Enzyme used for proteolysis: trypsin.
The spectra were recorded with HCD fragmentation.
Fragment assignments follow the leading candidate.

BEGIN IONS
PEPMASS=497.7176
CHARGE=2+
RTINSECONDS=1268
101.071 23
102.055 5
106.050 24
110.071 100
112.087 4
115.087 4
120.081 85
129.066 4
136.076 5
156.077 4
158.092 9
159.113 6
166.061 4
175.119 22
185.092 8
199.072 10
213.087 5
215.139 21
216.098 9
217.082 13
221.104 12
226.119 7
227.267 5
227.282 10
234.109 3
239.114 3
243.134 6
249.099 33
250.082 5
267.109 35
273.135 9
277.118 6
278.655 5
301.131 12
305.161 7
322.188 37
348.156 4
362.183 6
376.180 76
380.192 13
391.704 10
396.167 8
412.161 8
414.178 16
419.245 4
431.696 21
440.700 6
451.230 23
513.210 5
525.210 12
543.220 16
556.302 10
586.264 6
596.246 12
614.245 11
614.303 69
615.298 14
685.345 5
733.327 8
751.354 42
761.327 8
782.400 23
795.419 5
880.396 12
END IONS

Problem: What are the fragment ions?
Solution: [(106.050, "y(1) +S"), (234.109, "y(2) +Q"), (267.109, "b(2) +EH"), (414.178, "b(3) +F"), (543.220, "b(4) +E"), (761.327, "b(6) +AF"), (216.098, "y(2)-H2O"), (217.082, "y(2)-NH3"), (249.099, "b(2)-H2O"), (396.167, "b(3)-H2O"), (525.210, "b(4)-H2O"), (596.246, "b(5)-H2O"), (102.055, "a(1)"), (239.114, "a(2)"), (733.327, "a(6)"), (348.156, "internal FEA"), (101.071, "imm. Q"), (110.071, "imm. H"), (120.081, "imm. F")]

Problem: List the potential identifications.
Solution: EHFEAFQS
How sure: 99%
Other possibilities: none in contention

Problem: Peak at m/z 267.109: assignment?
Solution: The signal at m/z 267.109 is annotated b(2): the first 2 residues (EH), charge 1+.

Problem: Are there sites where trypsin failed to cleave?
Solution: It has none.

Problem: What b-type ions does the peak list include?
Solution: b2, b3, b4 and b6.

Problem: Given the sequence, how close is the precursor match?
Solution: The error is +1.4 ppm, given a calculated m/z of 497.7169.